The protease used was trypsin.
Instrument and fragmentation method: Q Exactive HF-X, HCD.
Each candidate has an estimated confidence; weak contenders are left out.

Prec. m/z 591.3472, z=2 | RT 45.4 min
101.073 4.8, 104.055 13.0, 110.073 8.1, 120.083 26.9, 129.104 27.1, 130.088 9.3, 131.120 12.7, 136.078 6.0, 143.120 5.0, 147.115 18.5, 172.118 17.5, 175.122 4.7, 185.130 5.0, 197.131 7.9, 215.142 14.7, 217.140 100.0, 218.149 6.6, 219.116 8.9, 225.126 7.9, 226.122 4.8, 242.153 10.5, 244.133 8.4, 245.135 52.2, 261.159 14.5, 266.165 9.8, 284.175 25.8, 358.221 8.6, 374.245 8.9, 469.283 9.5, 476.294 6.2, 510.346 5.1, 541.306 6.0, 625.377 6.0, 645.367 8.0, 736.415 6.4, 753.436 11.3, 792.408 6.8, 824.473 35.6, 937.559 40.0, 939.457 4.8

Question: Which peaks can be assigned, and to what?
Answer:
  147.115 y1+ +K
  284.175 y2+ +H
  510.346 y4+ +LI
  625.377 y5+ +D
  753.436 y6+ +Q
  824.473 y7+ +A
  937.559 y8+ +I
  469.283 y8++
  245.135 b2+ +MI
  358.221 b3+ +I
  129.104 y1-H2O+
  130.088 y1-NH3+
  266.165 y2-H2O+
  736.415 y6-NH3+
  217.140 a2+
  185.130 IA internal
  101.073 immonium Q
  104.055 immonium M
  110.073 immonium H

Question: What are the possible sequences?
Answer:
* MIIAQDLIHK: 99%

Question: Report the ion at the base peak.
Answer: That's a2+ at m/z 217.140, in other words the first 2 residues (MI), charge 1+, minus CO.